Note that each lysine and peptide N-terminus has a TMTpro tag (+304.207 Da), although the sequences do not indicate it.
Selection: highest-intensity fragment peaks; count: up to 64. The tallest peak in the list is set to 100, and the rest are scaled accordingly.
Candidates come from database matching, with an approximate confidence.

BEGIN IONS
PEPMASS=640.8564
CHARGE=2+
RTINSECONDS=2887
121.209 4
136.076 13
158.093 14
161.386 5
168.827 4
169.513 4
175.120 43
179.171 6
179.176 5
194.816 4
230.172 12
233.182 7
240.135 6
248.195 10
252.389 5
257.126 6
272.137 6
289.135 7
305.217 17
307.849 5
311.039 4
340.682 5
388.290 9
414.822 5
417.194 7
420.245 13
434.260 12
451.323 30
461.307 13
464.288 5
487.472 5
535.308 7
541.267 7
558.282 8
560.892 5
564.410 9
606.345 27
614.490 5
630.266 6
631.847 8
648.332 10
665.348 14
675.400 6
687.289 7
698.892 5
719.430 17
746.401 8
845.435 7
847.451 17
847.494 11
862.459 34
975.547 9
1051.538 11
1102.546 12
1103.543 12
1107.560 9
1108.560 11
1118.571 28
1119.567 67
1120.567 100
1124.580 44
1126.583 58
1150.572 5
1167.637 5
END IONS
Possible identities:
* ETALQQMR: firm
PTMs: only the fixed ones; Elemental formula: C47[13C]7H94N14[15N]2O17S; Precursor mass error: +8.1 ppm; Explained intensity: 23%; Cleavages seen: 7 of 7; From protein: Centrosomal protein of 85 kDa (Cep85, Q8BMK0); Taxon: Mus musculus; Observed mass: 1279.698 Da
Annotation: y1 at 175.120 | y6 at 746.401 | y7 at 847.451 | b1 at 434.260 | b2 at 535.308 | b3 at 606.345 | b4 at 719.430 | b5 at 847.494 | b6 at 975.547 | y1-NH3 at 158.093 | y2-NH3 at 289.135 | y3-NH3 at 417.194 | parent-H2O++ at 631.847 | cleaved tag at 305.217

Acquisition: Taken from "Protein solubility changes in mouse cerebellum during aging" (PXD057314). The sample was obtained from Mus musculus. The digest was prepared with trypsin. How were the spectra acquired? On Orbitrap Exploris 480, using HCD.